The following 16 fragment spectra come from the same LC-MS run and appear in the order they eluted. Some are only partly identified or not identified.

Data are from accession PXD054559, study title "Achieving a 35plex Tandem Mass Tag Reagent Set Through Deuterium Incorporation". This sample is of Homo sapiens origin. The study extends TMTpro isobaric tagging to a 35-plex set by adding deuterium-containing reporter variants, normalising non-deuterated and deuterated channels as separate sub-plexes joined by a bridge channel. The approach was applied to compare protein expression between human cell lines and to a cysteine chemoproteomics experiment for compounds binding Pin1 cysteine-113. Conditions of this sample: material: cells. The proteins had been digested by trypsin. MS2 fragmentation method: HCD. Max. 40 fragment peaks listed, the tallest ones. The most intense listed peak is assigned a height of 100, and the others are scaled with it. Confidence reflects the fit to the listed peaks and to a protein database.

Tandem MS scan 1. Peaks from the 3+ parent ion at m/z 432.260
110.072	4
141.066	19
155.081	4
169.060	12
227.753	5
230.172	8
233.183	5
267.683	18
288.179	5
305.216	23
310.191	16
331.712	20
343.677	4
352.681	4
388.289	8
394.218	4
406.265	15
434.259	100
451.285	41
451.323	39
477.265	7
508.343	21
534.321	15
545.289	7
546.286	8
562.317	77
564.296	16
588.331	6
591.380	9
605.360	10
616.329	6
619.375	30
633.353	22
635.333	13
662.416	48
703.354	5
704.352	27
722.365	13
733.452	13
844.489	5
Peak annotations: 451.323 -> y1 | 508.343 -> y2 | 591.380 -> y3 | 662.416 -> y4 | 331.712 -> y4^2 | 733.452 -> y5 | 434.259 -> b1 | 562.317 -> b2 | 633.353 -> b3 | 844.489 -> y6-NH3 | 545.289 -> b2-NH3 | 616.329 -> b3-NH3 | 406.265 -> a1 | 534.321 -> a2 | 605.360 -> a3 | 141.066 -> internal T(-h2o)G | 155.081 -> internal AT(-h2o) | 305.216 -> tag ion
Ranking:
1. (tmtpro)-EQAAT(-h2o)GK(tmtpro): 0.90
Explained intensity: 63% | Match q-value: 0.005 | Precursor neutral mass: 1293.758 Da | Order taken from the database: none

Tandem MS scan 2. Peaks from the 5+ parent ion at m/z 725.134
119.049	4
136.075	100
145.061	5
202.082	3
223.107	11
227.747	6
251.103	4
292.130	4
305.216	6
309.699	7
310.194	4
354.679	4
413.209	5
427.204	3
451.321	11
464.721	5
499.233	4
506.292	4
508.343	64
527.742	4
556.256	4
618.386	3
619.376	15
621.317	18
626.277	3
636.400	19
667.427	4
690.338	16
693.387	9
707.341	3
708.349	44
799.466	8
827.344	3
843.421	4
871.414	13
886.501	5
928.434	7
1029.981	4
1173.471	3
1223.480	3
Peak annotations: 451.321 -> y1 | 508.343 -> y2 | 636.400 -> y3 | 799.466 -> y4 | 886.501 -> y5 | 506.292 -> b3 | 621.317 -> b4 | 708.349 -> b5 | 871.414 -> b6 | 928.434 -> b7 | 619.376 -> y3-NH3 | 310.194 -> y3-NH3^2 | 690.338 -> b5-H2O | 843.421 -> a6 | 145.061 -> internal GS | 202.082 -> internal GSG | 223.107 -> internal SY-CO | 251.103 -> internal SY | 292.130 -> internal YQ | 136.075 -> imm. Y | 305.216 -> tag ion
Ranking:
1. (tmtpro)-SGGN(deam)SYGSGGASYNPGSHGGYGGGSGGGSSYQGK(tmtpro): 0.90
Explained intensity: 82% | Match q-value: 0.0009 | Precursor neutral mass: 3620.634 Da | Order taken from the database: S1-G3, S8-S29

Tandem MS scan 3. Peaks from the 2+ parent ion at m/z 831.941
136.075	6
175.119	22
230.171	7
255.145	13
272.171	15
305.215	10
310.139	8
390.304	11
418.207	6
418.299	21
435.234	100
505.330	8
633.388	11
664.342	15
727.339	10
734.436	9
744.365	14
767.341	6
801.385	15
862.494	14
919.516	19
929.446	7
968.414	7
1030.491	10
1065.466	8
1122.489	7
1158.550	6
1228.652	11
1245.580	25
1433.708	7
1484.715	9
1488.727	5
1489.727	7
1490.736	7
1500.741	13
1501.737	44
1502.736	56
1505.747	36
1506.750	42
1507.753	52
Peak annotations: 175.119 -> y1 | 272.171 -> y2 | 435.234 -> y3 | 744.365 -> y6 | 801.385 -> y7 | 929.446 -> y8 | 1030.491 -> y9 | 1158.550 -> y10 | 1245.580 -> y11 | 418.299 -> b1 | 505.330 -> b2 | 633.388 -> b3 | 734.436 -> b4 | 862.494 -> b5 | 919.516 -> b6 | 1228.652 -> b9 | 255.145 -> y2-NH3 | 418.207 -> y3-NH3 | 727.339 -> y6-NH3 | 390.304 -> a1 | 310.139 -> internal PPD | 136.075 -> imm. Y | 305.215 -> tag ion
Ranking:
1. (tmtpro)-LSQTQGPPDYPR: 0.99
Explained intensity: 53% | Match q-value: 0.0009 | Precursor neutral mass: 1661.867 Da | Order taken from the database: P7-D9

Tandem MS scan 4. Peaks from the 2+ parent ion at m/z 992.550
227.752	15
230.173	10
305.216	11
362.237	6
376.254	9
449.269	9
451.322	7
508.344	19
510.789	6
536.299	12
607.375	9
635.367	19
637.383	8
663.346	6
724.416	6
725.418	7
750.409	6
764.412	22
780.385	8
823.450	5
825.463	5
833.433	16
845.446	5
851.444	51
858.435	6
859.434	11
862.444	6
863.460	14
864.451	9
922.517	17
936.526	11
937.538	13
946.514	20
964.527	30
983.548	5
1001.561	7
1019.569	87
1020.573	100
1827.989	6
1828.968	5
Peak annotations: 451.322 -> y1 | 508.344 -> y2 | 637.383 -> y3 | 724.416 -> y4 | 825.463 -> y5 | 922.517 -> y6 | 1019.569 -> y7 | 362.237 -> b1 | 449.269 -> b2 | 536.299 -> b3 | 635.367 -> b4 | 764.412 -> b5 | 851.444 -> b6 | 964.527 -> b7 | 1001.561 -> y7-H2O | 833.433 -> b6-H2O | 946.514 -> b7-H2O | 607.375 -> a4 | 823.450 -> a6 | 305.216 -> tag ion | 725.418 -> y4 isotope | 1020.573 -> y7 isotope
Ranking:
1. (tmtpro)-GSSVESLPPTSEGK(tmtpro) with an M+1 precursor: 0.99
Explained intensity: 76% | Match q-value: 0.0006 | Precursor neutral mass: 1983.085 Da (M+1 peak) | Order taken from the database: none

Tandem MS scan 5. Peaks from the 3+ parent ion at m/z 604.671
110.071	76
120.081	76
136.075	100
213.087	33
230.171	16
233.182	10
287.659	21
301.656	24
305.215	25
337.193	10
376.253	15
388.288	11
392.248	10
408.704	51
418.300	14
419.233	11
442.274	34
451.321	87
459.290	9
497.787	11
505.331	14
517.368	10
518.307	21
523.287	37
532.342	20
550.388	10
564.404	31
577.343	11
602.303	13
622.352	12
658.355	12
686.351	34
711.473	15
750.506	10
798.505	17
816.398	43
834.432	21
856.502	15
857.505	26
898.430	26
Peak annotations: 451.321 -> y1 | 564.404 -> y2 | 711.473 -> y3 | 798.505 -> y4 | 442.274 -> b1 | 602.303 -> b2 | 301.656 -> b2^2 | 816.398 -> b4 | 408.704 -> b4^2 | 213.087 -> internal DP | 110.071 -> imm. H | 120.081 -> imm. F | 305.215 -> tag ion
Ranking:
1. (tmtpro)-HC(cam)VDPTSFLK(tmtpro): 0.99
Explained intensity: 50% | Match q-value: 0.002 | Precursor neutral mass: 1810.991 Da | Order taken from the database: V3-D4, P5-T6

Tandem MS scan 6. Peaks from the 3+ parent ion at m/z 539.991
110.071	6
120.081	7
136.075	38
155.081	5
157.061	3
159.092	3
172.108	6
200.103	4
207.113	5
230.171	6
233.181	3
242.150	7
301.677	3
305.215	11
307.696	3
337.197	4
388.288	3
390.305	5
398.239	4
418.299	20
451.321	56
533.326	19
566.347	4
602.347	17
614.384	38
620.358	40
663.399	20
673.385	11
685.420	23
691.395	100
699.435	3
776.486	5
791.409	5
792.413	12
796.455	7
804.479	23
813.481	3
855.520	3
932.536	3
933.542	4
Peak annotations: 451.321 -> y1 | 614.384 -> y2 | 307.696 -> y2^2 | 685.420 -> y3 | 813.481 -> y4 | 418.299 -> b1 | 533.326 -> b2 | 620.358 -> b3 | 691.395 -> b4 | 804.479 -> b5 | 932.536 -> b6 | 796.455 -> y4-NH3 | 602.347 -> b3-H2O | 673.385 -> b4-H2O | 390.305 -> a1 | 663.399 -> a4 | 776.486 -> a5 | 172.108 -> internal QA-CO | 200.103 -> internal QA | 242.150 -> internal LQ | 136.075 -> imm. Y | 305.215 -> tag ion | 933.542 -> b6 isotope
Ranking:
1. (tmtpro)-IDSALQAYK(tmtpro) with an M+1 precursor: 0.99
Explained intensity: 85% | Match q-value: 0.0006 | Precursor neutral mass: 1616.951 Da (M+1 peak) | Order taken from the database: none

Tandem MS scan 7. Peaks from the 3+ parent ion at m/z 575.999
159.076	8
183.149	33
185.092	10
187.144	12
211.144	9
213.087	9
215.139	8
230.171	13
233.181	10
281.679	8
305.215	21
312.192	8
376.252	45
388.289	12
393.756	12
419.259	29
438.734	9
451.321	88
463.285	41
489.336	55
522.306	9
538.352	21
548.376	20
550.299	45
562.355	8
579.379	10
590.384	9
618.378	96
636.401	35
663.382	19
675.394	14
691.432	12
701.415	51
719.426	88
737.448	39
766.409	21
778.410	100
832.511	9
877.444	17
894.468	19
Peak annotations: 451.321 -> y1 | 579.379 -> y2 | 636.401 -> y3 | 737.448 -> y4 | 419.259 -> b1 | 550.299 -> b2 | 663.382 -> b3 | 778.410 -> b4 | 562.355 -> y2-NH3 | 281.679 -> y2-NH3^2 | 522.306 -> a2 | 159.076 -> internal TG | 183.149 -> internal PI-CO | 185.092 -> internal DP-CO | 187.144 -> internal IT-CO | 211.144 -> internal PI | 213.087 -> internal DP | 215.139 -> internal IT | 312.192 -> internal PIT | 305.215 -> tag ion
Ranking:
1. (tmtpro)-NMLDPITGQK(tmtpro) with an M+1 precursor: 0.99
Explained intensity: 47% | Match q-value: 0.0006 | Precursor neutral mass: 1724.975 Da (M+1 peak) | Order taken from the database: P5-I6

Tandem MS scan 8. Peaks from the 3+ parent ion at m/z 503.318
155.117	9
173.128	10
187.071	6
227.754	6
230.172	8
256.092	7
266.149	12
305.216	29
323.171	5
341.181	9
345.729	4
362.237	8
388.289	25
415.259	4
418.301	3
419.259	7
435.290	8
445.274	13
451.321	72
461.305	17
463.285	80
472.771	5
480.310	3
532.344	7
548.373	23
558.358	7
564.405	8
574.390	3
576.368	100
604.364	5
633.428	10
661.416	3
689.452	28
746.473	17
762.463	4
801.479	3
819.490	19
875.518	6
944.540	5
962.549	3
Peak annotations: 451.321 -> y1 | 564.405 -> y2 | 633.428 -> y3 | 762.463 -> y4 | 819.490 -> y5 | 362.237 -> b1 | 463.285 -> b2 | 576.368 -> b3 | 689.452 -> b4 | 746.473 -> b5 | 875.518 -> b6 | 944.540 -> b7 | 801.479 -> y5-H2O | 445.274 -> b2-H2O | 558.358 -> b3-H2O | 435.290 -> a2 | 548.373 -> a3 | 187.071 -> internal GE | 256.092 -> internal GES(-h2o) | 305.216 -> tag ion
Ranking:
1. (tmtpro)-GTLLGES(-h2o)LK(tmtpro): 0.90
Explained intensity: 75% | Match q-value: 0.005 | Precursor neutral mass: 1506.932 Da | Order taken from the database: none

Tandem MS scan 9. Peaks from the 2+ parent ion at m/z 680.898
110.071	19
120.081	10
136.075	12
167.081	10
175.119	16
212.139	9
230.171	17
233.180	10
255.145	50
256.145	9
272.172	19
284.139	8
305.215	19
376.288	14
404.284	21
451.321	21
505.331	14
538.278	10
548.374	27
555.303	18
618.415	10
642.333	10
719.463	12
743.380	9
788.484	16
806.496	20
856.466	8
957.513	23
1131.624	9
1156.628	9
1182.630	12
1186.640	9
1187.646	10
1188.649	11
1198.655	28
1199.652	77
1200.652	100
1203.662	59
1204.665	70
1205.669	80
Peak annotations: 175.119 -> y1 | 272.172 -> y2 | 555.303 -> y4 | 642.333 -> y5 | 743.380 -> y6 | 856.466 -> y7 | 957.513 -> y8 | 404.284 -> b1 | 505.331 -> b2 | 618.415 -> b3 | 719.463 -> b4 | 806.496 -> b5 | 255.145 -> y2-NH3 | 538.278 -> y4-NH3 | 788.484 -> b5-H2O | 376.288 -> a1 | 305.215 -> tag ion
Ranking:
1. (tmtpro)-VTLTSPWPR: 0.99
Explained intensity: 32% | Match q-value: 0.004 | Precursor neutral mass: 1359.781 Da | Order taken from the database: P6-W7

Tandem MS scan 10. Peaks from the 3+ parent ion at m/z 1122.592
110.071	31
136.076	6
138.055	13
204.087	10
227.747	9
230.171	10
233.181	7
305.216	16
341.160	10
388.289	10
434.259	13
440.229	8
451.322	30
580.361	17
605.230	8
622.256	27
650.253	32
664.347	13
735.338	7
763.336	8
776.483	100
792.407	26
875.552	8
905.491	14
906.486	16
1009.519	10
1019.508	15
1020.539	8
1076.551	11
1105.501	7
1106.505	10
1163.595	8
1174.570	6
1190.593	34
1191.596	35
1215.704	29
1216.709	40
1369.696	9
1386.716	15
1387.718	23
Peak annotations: 451.322 -> y1 | 580.361 -> y2 | 776.483 -> y4 | 875.552 -> y5 | 1215.704 -> y8 | 434.259 -> b1 | 664.347 -> b3 | 792.407 -> b4 | 905.491 -> b5 | 1076.551 -> b7 | 1190.593 -> b8 | 1386.716 -> b10 | 1369.696 -> b10-NH3 | 341.160 -> internal PGW | 440.229 -> internal PGWV | 650.253 -> internal PDENGH | 110.071 -> imm. H | 305.216 -> tag ion | 906.486 -> b5 isotope | 1191.596 -> b8 isotope | 1216.709 -> y8 isotope | 1387.718 -> b10 isotope
Ranking:
1. (tmtpro)-ETEQINGNPVPDENGHIPGWVPVEK(tmtpro) with an M+2 precursor: 0.90
2. (tmtpro)-ETEQINGNPVPDEN(deam)GHIPGWVPVEK(tmtpro) with an M+1 precursor: 0.05
The extra dalton could be deamidation or an isotope peak.
Explained intensity: 75% | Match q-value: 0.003 | Precursor neutral mass: 3364.754 Da (M+2 peak) | Order taken from the database: T2-E3, N6-G7, P9-V10, P11-I17, P18-W20, P22-V23

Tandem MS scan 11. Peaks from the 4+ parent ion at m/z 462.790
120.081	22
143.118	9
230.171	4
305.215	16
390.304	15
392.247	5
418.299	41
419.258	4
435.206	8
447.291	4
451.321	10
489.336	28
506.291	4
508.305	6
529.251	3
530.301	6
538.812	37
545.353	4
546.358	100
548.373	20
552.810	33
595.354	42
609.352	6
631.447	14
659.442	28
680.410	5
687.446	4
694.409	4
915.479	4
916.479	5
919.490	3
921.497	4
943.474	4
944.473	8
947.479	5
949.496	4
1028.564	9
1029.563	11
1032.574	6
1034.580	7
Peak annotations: 451.321 -> y1 | 548.373 -> y2 | 538.812 -> y6^2 | 595.354 -> y7^2 | 680.410 -> y9^2 | 418.299 -> b1 | 489.336 -> b2 | 546.358 -> b3 | 659.442 -> b4 | 687.446 -> y3-NH3 | 530.301 -> y6-NH3^2 | 390.304 -> a1 | 631.447 -> a4 | 529.251 -> internal N(-nh3)FQR | 120.081 -> imm. F | 305.215 -> tag ion
Ranking:
1. (tmtpro)-LAGIIN(-nh3)FQRPK(tmtpro): 0.50
2. (tmtpro)-LAGIINFQ(-nh3)RPK(tmtpro): 0.25
The peaks do not settle the modification site.
Precursor neutral mass: 1847.131 Da

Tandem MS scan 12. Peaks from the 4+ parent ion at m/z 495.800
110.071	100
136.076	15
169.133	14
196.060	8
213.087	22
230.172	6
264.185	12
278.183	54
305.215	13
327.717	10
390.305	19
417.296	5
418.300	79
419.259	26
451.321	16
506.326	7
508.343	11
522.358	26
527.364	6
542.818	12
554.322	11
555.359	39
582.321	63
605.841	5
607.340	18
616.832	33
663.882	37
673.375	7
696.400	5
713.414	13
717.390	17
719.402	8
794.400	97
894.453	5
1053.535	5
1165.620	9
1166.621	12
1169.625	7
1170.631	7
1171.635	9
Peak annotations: 451.321 -> y1 | 522.358 -> y2 | 542.818 -> y7^2 | 607.340 -> y8^2 | 663.882 -> y9^2 | 713.414 -> y10^2 | 418.300 -> b1 | 555.359 -> b2 | 278.183 -> b2^2 | 327.717 -> b3^2 | 616.832 -> b8^2 | 673.375 -> b9^2 | 390.305 -> a1 | 527.364 -> a2 | 110.071 -> imm. H | 305.215 -> tag ion
Ranking:
1. (tmtpro)-IHVLEAQDLIAK(tmtpro) + a sodium ion in place of a proton (+21.982 Da) (site open): 0.90
Precursor neutral mass: 1979.171 Da

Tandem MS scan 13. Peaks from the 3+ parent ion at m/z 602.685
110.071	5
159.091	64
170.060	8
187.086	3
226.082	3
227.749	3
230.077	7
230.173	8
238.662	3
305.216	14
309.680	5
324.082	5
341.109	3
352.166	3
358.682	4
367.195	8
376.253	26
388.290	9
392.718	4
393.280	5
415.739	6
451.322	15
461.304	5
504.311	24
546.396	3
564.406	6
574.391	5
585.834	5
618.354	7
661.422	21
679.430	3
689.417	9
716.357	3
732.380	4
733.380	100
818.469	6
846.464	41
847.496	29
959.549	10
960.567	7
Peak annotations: 451.322 -> y1 | 564.406 -> y2 | 661.422 -> y3 | 847.496 -> y4 | 376.253 -> b1 | 504.311 -> b2 | 618.354 -> b3 | 733.380 -> b4 | 846.464 -> b5 | 959.549 -> b6 | 546.396 -> y2-H2O | 415.739 -> y4-NH3^2 | 716.357 -> b4-NH3 | 818.469 -> a5 | 230.077 -> internal ND | 159.091 -> imm. W | 305.216 -> tag ion
Ranking:
1. (tmtpro)-AQNDLIWN(-nh3)IK(tmtpro): 0.75
Precursor neutral mass: 1805.033 Da

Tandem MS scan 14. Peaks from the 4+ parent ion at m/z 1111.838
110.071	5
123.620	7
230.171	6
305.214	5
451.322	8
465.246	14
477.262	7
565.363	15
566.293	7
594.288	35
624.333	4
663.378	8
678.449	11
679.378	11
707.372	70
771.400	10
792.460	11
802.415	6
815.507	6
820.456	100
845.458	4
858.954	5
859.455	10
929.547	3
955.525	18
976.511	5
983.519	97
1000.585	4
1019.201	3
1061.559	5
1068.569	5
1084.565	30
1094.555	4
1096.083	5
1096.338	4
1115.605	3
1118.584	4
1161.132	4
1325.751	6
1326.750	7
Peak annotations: 451.322 -> y1 | 565.363 -> y2 | 678.449 -> y3 | 815.507 -> y4 | 929.547 -> y5 | 1000.585 -> y6 | 1115.605 -> y7 | 1325.751 -> y9 | 663.378 -> y9^2 | 477.262 -> b2 | 624.333 -> b3 | 771.400 -> b4 | 1094.555 -> b7 | 802.415 -> b11^2 | 858.954 -> b12^2 | 1096.083 -> y19-H2O^2 | 110.071 -> imm. H | 305.214 -> tag ion | 859.455 -> b12^2 isotope | 1326.750 -> y9 isotope
Ranking:
1. (tmtpro)-GDFFPPERPQQLPHGLGGIGM(ox)GLGPGGQPIDANHLNK(tmtpro) with an M+1 precursor: 0.55
2. (tmtpro)-GDFFPPERPQQLPHGLGGIGMGLGP(ox)GGQPIDANHLNK(tmtpro) with an M+1 precursor: 0.20
3. (tmtpro)-GDFFPPERPQ(deam)QLPHGLGGIGM(ox)GLGPGGQPIDANHLNK(tmtpro): 0.05
Precursor neutral mass: 4443.323 Da (M+1 peak)

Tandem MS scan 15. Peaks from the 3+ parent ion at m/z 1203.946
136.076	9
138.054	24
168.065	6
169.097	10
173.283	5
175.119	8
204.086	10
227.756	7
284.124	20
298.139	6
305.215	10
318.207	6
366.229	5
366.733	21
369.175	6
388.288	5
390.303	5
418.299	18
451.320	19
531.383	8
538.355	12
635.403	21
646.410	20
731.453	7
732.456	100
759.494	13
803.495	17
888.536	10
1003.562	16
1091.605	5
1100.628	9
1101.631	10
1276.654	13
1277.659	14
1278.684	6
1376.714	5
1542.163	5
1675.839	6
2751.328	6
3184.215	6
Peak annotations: 451.320 -> y1 | 538.355 -> y2 | 635.403 -> y3 | 318.207 -> y3^2 | 732.456 -> y4 | 366.733 -> y4^2 | 803.495 -> y5 | 1100.628 -> y8 | 418.299 -> b1 | 531.383 -> b2 | 646.410 -> b3 | 759.494 -> b4 | 888.536 -> b5 | 1003.562 -> b6 | 1276.654 -> b9 | 1675.839 -> b13 | 390.303 -> a1 | 169.097 -> internal PA | 284.124 -> internal PGE | 298.139 -> internal PAE | 369.175 -> internal PAEA | 136.076 -> imm. Y | 305.215 -> tag ion | 1101.631 -> y8 isotope | 1277.659 -> b9 isotope
Ranking:
1. (tmtpro)-LIDLEDSADVGDQPGEVGYSGSPAEAPPSK(tmtpro) with an M+1 precursor: 0.90
Explained intensity: 78% | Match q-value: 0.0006 | Precursor neutral mass: 3608.816 Da (M+1 peak) | Order taken from the database: S7-D9, V10-Q13, P14-S22, P23-E25

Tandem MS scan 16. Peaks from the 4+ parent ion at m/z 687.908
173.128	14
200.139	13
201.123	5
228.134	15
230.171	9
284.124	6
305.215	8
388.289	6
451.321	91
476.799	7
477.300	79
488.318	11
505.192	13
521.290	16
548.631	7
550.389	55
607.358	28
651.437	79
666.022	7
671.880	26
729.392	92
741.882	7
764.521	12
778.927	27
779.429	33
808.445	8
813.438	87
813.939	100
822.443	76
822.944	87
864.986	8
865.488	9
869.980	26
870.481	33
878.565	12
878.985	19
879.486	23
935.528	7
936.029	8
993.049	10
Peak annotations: 451.321 -> y1 | 550.389 -> y2 | 651.437 -> y3 | 764.521 -> y4 | 878.565 -> y5 | 521.290 -> b2 | 477.300 -> b3^2 | 607.358 -> b5^2 | 671.880 -> b6^2 | 729.392 -> b7^2 | 778.927 -> b8^2 | 822.443 -> b9^2 | 878.985 -> b10^2 | 935.528 -> b11^2 | 813.438 -> b9-H2O^2 | 869.980 -> b10-H2O^2 | 870.481 -> b10-NH3^2 | 173.128 -> internal SI-CO | 200.139 -> internal IN-CO | 201.123 -> internal SI | 228.134 -> internal IN | 505.192 -> internal PYED | 305.215 -> tag ion | 779.429 -> b8^2 isotope | 813.939 -> b9-H2O^2 isotope | 822.944 -> b9^2 isotope | 879.486 -> b10^2 isotope | 936.029 -> b11^2 isotope
Ranking:
1. (tmtpro)-TDK(tmtpro)PYEDVSIINITVK(tmtpro) with an M+1 precursor: 0.99
Explained intensity: 92% | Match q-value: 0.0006 | Precursor neutral mass: 2747.603 Da (M+1 peak) | Order taken from the database: T1-D2, P4-Y5